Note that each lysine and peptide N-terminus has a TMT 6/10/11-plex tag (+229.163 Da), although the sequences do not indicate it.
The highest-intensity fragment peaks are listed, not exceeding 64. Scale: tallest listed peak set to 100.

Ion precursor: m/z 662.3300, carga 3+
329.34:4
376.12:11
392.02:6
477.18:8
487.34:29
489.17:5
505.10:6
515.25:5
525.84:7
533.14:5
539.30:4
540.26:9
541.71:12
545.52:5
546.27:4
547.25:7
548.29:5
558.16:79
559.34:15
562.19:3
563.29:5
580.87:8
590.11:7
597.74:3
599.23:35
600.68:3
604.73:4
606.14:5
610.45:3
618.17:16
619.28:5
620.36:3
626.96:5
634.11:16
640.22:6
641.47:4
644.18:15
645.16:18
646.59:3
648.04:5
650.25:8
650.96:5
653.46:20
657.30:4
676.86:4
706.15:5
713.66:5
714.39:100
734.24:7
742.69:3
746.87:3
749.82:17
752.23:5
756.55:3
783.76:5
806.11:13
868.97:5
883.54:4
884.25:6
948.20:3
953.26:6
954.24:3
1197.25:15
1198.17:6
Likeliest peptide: none found

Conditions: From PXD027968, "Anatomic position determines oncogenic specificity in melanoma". The biological source of the sample is Homo sapiens. Protein digestion was performed with trypsin. Acquisition: CID on Orbitrap Fusion Lumos. Fragment tolerance: 0.5 m/z.